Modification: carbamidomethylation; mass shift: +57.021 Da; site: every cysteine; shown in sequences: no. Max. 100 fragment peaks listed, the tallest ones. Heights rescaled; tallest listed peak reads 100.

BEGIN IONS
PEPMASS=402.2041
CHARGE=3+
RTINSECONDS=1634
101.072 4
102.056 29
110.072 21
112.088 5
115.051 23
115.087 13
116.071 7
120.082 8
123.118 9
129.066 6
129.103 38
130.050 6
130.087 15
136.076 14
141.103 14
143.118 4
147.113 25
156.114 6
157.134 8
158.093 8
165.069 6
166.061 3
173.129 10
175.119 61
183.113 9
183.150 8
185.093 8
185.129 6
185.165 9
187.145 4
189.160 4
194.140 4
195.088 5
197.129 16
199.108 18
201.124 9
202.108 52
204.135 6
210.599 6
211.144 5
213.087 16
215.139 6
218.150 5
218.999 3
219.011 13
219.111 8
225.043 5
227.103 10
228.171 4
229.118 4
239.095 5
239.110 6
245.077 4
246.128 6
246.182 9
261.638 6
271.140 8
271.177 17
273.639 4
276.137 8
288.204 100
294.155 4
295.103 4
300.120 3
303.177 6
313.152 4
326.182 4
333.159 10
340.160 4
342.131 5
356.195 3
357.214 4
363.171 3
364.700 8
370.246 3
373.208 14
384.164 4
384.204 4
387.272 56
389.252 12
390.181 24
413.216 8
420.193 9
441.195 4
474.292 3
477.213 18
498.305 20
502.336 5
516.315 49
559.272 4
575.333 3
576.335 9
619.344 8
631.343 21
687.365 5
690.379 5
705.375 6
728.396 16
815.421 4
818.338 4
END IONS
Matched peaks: y1 175.119, y2 288.204, y3 387.272, y3(2+) 194.140, y4 516.315, y5 631.343, y6 728.396, y6(2+) 364.700, y7 815.421, b2 390.181, b3 477.213, b3(2+) 239.110, b6 818.338, y1-NH3 158.093, y2-NH3 271.177, y3-NH3 370.246, y4-H2O 498.305, b2-CH4SO 326.182, b3-CH4SO 413.216, SPD internal 300.120, PDE internal 342.131, imm(E) 102.056, imm(R-NH3) 112.088
Possible identities: {"M[Oxidation]K[GG]SPDEVLR": "99%"}
Calculated mass: 1203.5918 Da
Error: -1.1 ppm
Bonds covered: 7 of 8
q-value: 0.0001
Protein match: Pleckstrin homology-like domain family A member 2 (PHLDA2, Q53GA4)
Position in protein: 1-9
Measured neutral mass: 1203.590 Da
Order not fixed by the main ion series: M1-K2

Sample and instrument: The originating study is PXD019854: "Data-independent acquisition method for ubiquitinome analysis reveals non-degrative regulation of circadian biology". Sample from Homo sapiens. The enzyme used for digestion was trypsin. Setup: Q Exactive, HCD.